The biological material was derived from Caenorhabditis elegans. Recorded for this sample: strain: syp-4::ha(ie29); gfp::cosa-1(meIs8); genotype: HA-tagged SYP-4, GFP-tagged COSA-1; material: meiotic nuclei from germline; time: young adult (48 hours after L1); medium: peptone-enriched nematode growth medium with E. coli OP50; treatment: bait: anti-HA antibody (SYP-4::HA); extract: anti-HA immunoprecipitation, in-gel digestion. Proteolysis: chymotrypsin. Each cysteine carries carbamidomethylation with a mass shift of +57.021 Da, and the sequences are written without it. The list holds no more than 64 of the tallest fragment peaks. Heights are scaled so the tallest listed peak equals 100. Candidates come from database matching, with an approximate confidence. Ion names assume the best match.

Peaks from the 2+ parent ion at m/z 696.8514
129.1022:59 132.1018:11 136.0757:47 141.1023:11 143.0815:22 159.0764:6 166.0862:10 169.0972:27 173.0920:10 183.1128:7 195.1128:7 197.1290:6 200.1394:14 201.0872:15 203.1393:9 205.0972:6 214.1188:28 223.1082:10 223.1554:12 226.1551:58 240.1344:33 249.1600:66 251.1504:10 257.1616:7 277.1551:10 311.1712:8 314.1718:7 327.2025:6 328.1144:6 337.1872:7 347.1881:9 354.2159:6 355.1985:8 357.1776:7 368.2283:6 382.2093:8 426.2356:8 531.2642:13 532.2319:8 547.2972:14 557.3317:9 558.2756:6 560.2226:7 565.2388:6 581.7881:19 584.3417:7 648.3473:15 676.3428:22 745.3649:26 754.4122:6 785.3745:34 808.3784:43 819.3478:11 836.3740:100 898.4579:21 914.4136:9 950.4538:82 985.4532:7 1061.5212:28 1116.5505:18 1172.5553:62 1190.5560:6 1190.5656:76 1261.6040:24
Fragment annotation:
132.1018 → y1
203.1393 → y2
557.3317 → y5
1116.5505 → y9
277.1551 → b2
547.2972 → b4
676.3428 → b5
836.3740 → b6
1061.5212 → b8
531.2642 → b8 2+
1190.5656 → b9
1261.6040 → b10
314.1718 → y3-H2O
819.3478 → b6-NH3
1172.5553 → b9-H2O
249.1600 → a2
648.3473 → a5
808.3784 → a6
173.0920 → EA-CO internal
201.0872 → EA internal
226.1551 → PK internal
337.1872 → PKE-H2O internal
355.1985 → PKE internal
426.2356 → PKEA internal
560.2226 → NREC internal
136.0757 → immonium Y
Candidates, best first:
1. YLNRECPKEAL | 99%
Mods: only the fixed ones | Elemental formula: C60H97N17O19S | Monoisotopic mass: 1391.6867 Da | Mass error: +1.1 ppm | Bonds covered: 7 of 10 | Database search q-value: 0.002 | From protein: Pescadillo homolog (lpd-7, Q95Y89) | Location: 320-330 | Species: Caenorhabditis elegans | Residues whose order the peaks leave open: Y1-L2, N3-R4, P7-K8